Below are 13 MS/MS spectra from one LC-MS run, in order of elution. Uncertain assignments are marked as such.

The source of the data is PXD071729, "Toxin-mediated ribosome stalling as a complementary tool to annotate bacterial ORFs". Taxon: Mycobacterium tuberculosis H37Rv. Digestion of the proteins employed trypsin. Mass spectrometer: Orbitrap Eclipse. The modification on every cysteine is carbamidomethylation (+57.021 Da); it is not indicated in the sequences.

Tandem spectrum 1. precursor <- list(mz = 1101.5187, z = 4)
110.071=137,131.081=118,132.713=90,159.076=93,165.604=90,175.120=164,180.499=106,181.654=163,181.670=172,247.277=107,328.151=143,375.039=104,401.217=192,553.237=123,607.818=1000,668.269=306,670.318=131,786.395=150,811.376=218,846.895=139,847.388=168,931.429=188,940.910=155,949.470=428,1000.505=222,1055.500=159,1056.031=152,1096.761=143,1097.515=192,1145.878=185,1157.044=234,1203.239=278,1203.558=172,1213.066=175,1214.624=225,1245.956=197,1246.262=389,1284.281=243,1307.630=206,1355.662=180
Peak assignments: y1 175.120, y3 401.217, y10 1214.624, y10^2 607.818, y16^2 949.470, y20^2 1157.044, y24^2 1355.662, b2 159.076, b5 553.237, b6 668.269, b15^2 811.376, b16^2 846.895, y18-17^2 1055.500, b11-18 1203.558, a2 131.081, parent-18^4 1096.761, internal PTE 328.151, immonium H 110.071
Call: SAQEHDKGDRPPSSEAPATQGEQTPTEQIDSQSQQVRPER isolated at M+1 [good, 85%]
Calculated mass: 4401.0454 Da
Share of listed intensity explained: 52%
From protein: Transcription termination factor Rho (rho, P9WHF3)

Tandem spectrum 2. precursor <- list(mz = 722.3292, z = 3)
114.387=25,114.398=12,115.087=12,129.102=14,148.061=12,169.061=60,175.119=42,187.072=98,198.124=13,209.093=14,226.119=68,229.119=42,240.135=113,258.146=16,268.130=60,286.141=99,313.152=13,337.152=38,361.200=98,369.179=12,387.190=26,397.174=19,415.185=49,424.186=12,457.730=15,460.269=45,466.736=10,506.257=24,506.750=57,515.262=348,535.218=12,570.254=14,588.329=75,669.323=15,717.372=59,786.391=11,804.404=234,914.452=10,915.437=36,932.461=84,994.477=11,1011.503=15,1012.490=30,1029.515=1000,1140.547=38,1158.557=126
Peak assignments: y1 175.119, y9 915.437
Call: M[Oxidation]MGLIAECGGNVSSEHGVGSR isolated at M+1 [speculative, 25%]; alternatively MM[Oxidation]GLIAECGGNVSSEHGVGSR isolated at M+1 [speculative, 15%]
Positional isomers that this scan does not fully resolve.

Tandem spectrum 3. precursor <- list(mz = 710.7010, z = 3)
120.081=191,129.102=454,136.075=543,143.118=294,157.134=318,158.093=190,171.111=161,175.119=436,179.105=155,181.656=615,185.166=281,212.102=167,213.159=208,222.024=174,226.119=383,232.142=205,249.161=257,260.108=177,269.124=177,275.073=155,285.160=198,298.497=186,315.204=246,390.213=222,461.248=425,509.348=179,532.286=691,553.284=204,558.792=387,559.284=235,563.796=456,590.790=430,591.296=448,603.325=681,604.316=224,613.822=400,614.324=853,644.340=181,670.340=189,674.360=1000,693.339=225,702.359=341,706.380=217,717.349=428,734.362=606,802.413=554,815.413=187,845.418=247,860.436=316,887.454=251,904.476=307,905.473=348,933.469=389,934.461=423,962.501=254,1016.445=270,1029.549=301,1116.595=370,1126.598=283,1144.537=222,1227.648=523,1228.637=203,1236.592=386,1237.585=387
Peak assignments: y1 175.119, y2 232.142, y4 390.213, y5 461.248, y6 532.286, y7 603.325, y8 674.360, y9 802.413, y10 933.469, y13^2 613.822, b2 171.111, b9 904.476, y1-17 158.093, b9-17 887.454, a2 143.118, internal AAAA 285.160, internal PPVMQ 553.284, b9 13C 905.473
Call: AVPQQGHSVPPVMQAAAAASGR [firm, 99%]
Calculated mass: 2129.0800 Da
Share of listed intensity explained: 32%
From protein: Chaperone MoxR1 (moxR1, Q79FN7)

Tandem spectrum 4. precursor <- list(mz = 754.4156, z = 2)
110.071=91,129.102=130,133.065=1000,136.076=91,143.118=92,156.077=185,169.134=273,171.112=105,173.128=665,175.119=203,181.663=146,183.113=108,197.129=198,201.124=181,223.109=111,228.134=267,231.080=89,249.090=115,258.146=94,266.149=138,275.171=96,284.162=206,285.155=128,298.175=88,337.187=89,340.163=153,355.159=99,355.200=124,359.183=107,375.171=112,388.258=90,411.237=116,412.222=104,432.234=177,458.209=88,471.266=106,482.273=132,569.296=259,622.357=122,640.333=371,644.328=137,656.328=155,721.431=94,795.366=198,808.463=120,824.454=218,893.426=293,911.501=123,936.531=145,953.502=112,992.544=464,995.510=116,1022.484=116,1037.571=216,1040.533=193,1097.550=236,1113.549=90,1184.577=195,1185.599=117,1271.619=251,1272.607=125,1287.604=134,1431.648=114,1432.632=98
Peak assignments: y1 156.077, y4 411.237, y5 482.273, y7^2 355.200, y8 808.463, y9 936.531, y10 1037.571, b4-18 340.163, immonium H 110.071
Call: AAQSLTQVQVAALAH [good, 90%]
Calculated mass: 1506.8154 Da
Share of listed intensity explained: 12%
From protein: Putative antitoxin HigA2 (higA2, O53467)

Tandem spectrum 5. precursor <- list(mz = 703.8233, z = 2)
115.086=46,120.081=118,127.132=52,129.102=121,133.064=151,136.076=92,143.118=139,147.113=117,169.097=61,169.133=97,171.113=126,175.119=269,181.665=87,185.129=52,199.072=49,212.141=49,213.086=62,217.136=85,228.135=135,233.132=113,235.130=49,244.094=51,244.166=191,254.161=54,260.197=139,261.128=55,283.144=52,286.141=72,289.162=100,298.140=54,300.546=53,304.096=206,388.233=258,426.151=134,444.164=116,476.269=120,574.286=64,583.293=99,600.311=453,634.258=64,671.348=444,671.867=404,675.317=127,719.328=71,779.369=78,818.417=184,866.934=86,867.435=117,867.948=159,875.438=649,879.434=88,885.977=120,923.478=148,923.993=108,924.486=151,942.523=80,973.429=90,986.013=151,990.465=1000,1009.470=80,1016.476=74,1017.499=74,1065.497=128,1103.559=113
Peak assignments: y1 175.119, y4 388.233, y6 600.311, y7 671.348, y8 818.417, y9 875.438, y10 990.465, y11 1103.559, y13^2 675.317, b3 304.096, internal AP 169.097, internal PD 213.086, internal IN[Deamidated]G 286.141, immonium F 120.081
Call: GDMIN[Deamidated]GFAPDAAAR [firm, 99%]
Calculated mass: 1405.6296 Da
Share of listed intensity explained: 44%
From protein: Phospho-2-dehydro-3-deoxyheptonate aldolase AroG (aroG, O53512)

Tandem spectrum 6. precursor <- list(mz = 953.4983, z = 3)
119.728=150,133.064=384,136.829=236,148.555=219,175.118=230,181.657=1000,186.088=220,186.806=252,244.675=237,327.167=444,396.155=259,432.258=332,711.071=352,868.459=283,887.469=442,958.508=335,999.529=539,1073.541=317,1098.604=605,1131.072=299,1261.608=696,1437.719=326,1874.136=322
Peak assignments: y1 175.118, y4 432.258, y9 887.469, y10 958.508, y11 1073.541, y13 1261.608, b10 999.529, b11 1098.604, internal AN 186.088
Call: DRIGTANATVVVTGGALSTDAGNQGVSVAR isolated at M+1 [good, 90%]
Calculated mass: 2856.4690 Da
Share of listed intensity explained: 44%
From protein: Copper transporter MctB (mctB, P9WJ83)

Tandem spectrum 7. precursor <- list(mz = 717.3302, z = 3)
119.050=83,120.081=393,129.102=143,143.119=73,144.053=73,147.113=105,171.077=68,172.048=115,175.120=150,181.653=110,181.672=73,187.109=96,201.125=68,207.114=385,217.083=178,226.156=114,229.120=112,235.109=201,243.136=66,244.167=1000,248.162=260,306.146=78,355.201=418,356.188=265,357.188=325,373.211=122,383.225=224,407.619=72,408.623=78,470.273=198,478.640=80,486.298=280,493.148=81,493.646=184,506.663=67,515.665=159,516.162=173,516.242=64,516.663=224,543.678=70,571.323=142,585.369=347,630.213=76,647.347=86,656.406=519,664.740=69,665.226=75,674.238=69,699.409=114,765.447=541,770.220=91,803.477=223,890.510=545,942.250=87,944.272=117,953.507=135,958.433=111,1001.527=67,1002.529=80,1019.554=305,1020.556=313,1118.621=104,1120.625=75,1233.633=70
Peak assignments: y1 175.120, y7 765.447, y7^2 383.225, y9 953.507, b2 235.109, a2 207.114, immonium F 120.081
Call: SFVECVEESEGMPGSLVHR isolated at M+1 [tentative, 55%]

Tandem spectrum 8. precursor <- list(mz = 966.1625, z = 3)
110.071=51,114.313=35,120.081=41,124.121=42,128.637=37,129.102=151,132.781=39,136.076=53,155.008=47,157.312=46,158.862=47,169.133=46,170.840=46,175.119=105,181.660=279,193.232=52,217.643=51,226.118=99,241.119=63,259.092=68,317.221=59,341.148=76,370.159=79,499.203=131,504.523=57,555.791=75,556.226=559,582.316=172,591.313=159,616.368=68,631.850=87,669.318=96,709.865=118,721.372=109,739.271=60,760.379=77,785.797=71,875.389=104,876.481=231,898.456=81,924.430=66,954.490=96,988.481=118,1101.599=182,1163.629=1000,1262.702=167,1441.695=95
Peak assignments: y3 317.221, y6 616.368, y8 876.481, y10 1101.599, y13^2 721.372, b10^2 555.791, b11^2 591.313, y1-18 129.102, internal PDQ 341.148, immonium H 110.071, immonium Y 136.076
Call: KTSVLDTVEHAATTPDQPQPYGELGLK isolated at M+1 [good, 90%]
Calculated mass: 2894.4662 Da
Share of listed intensity explained: 22%
From protein: Phosphoribosylformylglycinamidine synthase subunit PurL (purL, P9WHL7)

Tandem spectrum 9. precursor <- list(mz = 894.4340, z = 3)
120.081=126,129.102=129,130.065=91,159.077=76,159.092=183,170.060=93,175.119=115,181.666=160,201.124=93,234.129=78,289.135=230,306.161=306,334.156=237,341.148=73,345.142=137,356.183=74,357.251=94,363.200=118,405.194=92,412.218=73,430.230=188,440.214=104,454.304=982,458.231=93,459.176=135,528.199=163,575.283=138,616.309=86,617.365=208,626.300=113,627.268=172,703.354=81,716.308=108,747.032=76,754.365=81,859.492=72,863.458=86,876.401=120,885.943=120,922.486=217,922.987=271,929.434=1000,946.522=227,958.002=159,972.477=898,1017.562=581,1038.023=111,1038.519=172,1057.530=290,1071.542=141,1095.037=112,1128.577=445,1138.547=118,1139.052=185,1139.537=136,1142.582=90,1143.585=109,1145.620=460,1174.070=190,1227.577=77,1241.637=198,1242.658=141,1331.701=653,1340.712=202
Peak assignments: y1 175.119, y3 363.200, y5 575.283, y9 929.434, y10 1057.530, y11 1128.577, y12 1241.637, y13 1340.712, y18^2 922.486, y19^2 958.002, y20^2 1038.023, y21^2 1095.037, y22^2 1138.547, y23^2 1174.070, b2 334.156, b3 405.194, a2 306.161, internal GAPD 341.148, internal KPEG 412.218, immonium F 120.081, immonium W 159.092, y18^2 13C 922.987, y20^2 13C 1038.519, y22^2 13C 1139.052
Call: WFASNCAGEAFVVLAKPEGAPDSTR isolated at M+1 [firm, 99%]
Calculated mass: 2679.2751 Da
Share of listed intensity explained: 40%
From protein: Probable acyl-CoA dehydrogenase FadE35 (fadE35, O53577)

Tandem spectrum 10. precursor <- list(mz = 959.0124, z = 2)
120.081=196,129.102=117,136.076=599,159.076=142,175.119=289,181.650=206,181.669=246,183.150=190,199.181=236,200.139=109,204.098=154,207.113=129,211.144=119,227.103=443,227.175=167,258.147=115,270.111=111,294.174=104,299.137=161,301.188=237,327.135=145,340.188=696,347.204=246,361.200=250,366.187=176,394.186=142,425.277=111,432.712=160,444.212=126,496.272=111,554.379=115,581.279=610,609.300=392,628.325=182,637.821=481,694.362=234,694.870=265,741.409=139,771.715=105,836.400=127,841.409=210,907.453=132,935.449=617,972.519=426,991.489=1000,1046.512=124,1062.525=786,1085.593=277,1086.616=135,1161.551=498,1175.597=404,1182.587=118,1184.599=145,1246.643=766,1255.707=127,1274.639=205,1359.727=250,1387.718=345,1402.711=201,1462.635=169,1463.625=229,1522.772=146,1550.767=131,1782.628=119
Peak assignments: y1 175.119, y3 347.204, y5 609.300, y9 991.489, y10 1062.525, y11 1175.597, y12 1246.643, b2 227.175, b8 741.409, b5-18 496.272, a2 199.181, internal TGV 258.147, immonium F 120.081
Call: LLADTGVAIAPGIDFDTAR isolated at M+1 [firm, 99%]
Calculated mass: 1915.0051 Da
Share of listed intensity explained: 29%
From protein: Valine--pyruvate aminotransferase (aspB, P96847)

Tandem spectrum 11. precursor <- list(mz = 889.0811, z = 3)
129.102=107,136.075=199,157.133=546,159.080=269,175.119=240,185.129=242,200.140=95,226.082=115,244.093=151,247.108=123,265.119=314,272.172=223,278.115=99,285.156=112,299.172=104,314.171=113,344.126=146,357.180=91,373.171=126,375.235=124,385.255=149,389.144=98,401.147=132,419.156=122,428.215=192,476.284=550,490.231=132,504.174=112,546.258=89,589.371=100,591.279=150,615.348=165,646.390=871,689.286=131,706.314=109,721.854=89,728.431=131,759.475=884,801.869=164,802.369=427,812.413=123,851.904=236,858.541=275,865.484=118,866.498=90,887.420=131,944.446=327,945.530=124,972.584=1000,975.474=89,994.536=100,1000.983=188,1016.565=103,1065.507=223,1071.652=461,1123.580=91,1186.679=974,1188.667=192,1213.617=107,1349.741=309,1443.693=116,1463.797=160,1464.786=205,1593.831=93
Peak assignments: y1 175.119, y2 272.172, y3 385.255, y5 615.348, y6 728.431, y7 865.484, y8 994.536, y9 1123.580, y12^2 721.854, y13^2 801.869, y16^2 944.446, y17^2 1000.983, y18^2 1065.507, y5-18^2 299.172, b4-18 419.156, a2 265.119, internal SGVE 373.171, immonium Y 136.075
Call: EYSGVEIN[Deamidated]AVCGDFEEHLTEIPR [tentative, 50%]; alternatively EYSGVEINAVCGDFEEHLTEIPR isolated at M+1 [speculative, 35%]
A deamidated peptide is hard to tell from a heavier isotope of the unmodified one.
From protein: Histidine N-alpha-methyltransferase (egtD, P9WN47)

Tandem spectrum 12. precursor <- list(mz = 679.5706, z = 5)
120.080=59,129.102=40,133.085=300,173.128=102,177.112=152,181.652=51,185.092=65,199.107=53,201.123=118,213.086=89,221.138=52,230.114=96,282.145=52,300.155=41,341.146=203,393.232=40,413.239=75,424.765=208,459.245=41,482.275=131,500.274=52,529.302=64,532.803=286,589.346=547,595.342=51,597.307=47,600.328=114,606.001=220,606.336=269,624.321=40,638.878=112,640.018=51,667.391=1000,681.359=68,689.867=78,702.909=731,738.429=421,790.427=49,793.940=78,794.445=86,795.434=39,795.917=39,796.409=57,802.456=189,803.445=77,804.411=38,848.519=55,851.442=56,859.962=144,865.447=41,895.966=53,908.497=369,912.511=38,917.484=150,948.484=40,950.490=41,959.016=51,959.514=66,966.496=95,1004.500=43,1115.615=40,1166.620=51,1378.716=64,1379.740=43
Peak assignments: y7 848.519, y7^2 424.765, y8^2 482.275, y9^2 532.803, y10^2 589.346, y10^3 393.232, y11^2 638.878, y12^2 667.391, y13^2 702.909, y14^2 738.429, y15^2 802.456, y16^2 859.962, y17^2 908.497, y17^3 606.001, y18^2 959.016, b2 201.123, b5 500.274, b10 1166.620, b16^2 895.966, y15-17^2 793.940, b6-18 595.342, a2 173.128, internal SP 185.092, internal PT 199.107, internal PD 213.086, internal PTT-18 282.145, internal PTT 300.155, internal PDQ 341.146, internal PTTI 413.239, immonium F 120.080, y17^3 13C 606.336, y15-17^2 13C 794.445, y18^2 13C 959.514
Call: ISPTTIYDKFPTLTPDQAAGVITDAIVHRPR [firm, 99%]
Calculated mass: 3392.8092 Da
Share of listed intensity explained: 74%
From protein: Uncharacterized oxidoreductase Rv1543 (Rv1543, P9WGS1)

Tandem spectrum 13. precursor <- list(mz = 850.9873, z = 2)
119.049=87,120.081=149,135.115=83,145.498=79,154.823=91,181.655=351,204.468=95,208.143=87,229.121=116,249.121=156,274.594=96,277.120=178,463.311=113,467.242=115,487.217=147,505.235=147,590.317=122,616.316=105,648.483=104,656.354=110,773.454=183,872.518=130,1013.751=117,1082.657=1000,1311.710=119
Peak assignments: y7 773.454, y8 872.518, y10 1082.657, b2 277.120, b4 505.235, b4-18 487.217, a2 249.121, internal LD 229.121, immonium F 120.081
Call: EFLDLPLVSVAEIVR isolated at M+1 [good, 90%]
Calculated mass: 1698.9556 Da
Share of listed intensity explained: 54%
From protein: Tuberculosinyl adenosine transferase (Rv3378c, P9WJ61)